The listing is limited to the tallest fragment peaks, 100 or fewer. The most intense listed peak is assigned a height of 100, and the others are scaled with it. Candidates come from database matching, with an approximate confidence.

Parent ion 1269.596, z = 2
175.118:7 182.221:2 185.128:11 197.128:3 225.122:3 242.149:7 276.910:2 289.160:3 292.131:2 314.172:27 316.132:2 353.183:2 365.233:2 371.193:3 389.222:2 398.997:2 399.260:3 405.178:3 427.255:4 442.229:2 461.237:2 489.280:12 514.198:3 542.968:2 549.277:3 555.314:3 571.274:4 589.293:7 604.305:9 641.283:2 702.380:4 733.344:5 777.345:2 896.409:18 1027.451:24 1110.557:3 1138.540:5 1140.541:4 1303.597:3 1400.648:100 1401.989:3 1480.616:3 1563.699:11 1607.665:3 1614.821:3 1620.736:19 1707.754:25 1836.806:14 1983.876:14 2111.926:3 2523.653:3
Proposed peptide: LAEIQFESGYPYIMYEDTVNR
Confidence: 99%
Modified residues: none | Molecular formula: C115H168N26O37S | Monoisotopic mass: 2537.1784 Da | Explained intensity: 85% | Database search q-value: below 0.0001
Peak labels:
175.118 → y1
185.128 → b2
242.149 → int(IQ)
289.160 → y2
314.172 → b3
353.183 → int(EIQ-H2O)
371.193 → int(EIQ)
399.260 → a4
405.178 → int(QFE)
427.255 → b4
442.229 → int(AEIQ)
489.280 → y4
555.314 → b5
604.305 → y5
702.380 → b6
733.344 → y6
896.409 → y7
1027.451 → y8
1138.540 → b10
1140.541 → y9
1303.597 → y10
1400.648 → y11
1563.699 → y12
1620.736 → y13
1707.754 → y14
1836.806 → y15
1983.876 → y16
2111.926 → y17

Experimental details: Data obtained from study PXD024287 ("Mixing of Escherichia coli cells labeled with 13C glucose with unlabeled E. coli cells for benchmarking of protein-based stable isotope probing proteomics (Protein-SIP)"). Sample origin: Escherichia coli. Experimental condition: strain: K-12; material: cell pellet; medium: M9 minimal medium with glucose. The peptides result from digestion with trypsin. Mass spectrometer Q Exactive Plus, fragmentation HCD.